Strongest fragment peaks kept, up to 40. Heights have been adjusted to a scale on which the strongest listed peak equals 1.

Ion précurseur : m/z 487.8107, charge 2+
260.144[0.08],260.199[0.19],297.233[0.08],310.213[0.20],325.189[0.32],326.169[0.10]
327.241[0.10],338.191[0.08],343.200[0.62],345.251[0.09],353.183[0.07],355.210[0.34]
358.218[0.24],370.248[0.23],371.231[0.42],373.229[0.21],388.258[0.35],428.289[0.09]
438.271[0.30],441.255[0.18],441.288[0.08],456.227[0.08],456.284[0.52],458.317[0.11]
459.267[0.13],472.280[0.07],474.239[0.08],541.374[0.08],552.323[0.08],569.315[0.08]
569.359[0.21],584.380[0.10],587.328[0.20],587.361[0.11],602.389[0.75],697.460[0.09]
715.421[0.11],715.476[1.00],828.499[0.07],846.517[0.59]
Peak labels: y2 (260.199), y3 (388.258), y5 (602.389), y6 (715.476), y7 (846.517), b2 (260.144), b3 (373.229), b5 (587.361), b6 (715.421), b6(2+) (358.218), b7 (828.499), y3-H2O (370.248), y3-NH3 (371.231), y4-NH3 (472.280), y5-H2O (584.380), y6-H2O (697.460), internal LTQ-H2O (325.189), internal LTQ (343.200), internal LLTQ (456.284), internal MLLT (459.267)
Hits:
- KMLLTQIK 99%
Elemental formula: C44H83N11O11S
Mass error: +7.6 ppm
Intensity explained: 70%
Backbone bonds with an ion: 6 of 7
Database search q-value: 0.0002
Source protein: Predicted protein (LOC123452742, F2D621)
Protein positions: 91-98
Organism: Hordeum vulgare

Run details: Organism: Hordeum vulgare. Formaldehyde-fixed flow-sorted chromosomes were decrosslinked by heat, DNA digested by nuclease, proteins digested with trypsin in-gel or in-solution, peptides fractionated by SCX or reversed-phase microgradient, then nanoLC-MS/MS on a maXis UHR-Q-TOF, top-5 data-dependent CID. Sample details: strain: Morex. Cleavage enzyme: trypsin. Spectra from maXis.